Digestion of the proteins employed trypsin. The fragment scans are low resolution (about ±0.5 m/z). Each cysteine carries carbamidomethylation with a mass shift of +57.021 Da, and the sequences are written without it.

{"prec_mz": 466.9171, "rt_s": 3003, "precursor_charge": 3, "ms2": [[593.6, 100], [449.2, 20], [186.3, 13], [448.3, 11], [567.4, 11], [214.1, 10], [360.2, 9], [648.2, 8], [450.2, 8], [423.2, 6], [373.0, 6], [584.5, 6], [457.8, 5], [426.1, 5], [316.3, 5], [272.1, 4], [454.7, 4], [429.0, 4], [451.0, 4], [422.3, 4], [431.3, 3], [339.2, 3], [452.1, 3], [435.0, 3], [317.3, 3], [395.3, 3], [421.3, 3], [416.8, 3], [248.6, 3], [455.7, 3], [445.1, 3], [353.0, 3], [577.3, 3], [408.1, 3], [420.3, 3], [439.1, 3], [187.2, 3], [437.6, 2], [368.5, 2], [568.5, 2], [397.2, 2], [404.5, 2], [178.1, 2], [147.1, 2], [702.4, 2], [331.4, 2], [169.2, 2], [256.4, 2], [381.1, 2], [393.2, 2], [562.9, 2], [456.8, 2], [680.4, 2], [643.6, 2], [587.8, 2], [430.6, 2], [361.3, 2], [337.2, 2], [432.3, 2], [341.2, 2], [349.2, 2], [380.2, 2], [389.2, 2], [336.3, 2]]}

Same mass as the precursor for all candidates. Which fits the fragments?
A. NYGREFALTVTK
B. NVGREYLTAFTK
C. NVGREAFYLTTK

The answer is B. How many b and y ions does each candidate match? 5 for A, 10 for B and 6 for C.

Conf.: very high
Identified fragments:
147.1,y1
186.3,a2
214.1,b2
360.2,b6++
395.3,y3
448.3,y4-H2O
449.2,y4-NH3
450.2,y4-NH3 isotope
567.4,y5
568.5,y5 isotope
593.6,y10++
680.4,y6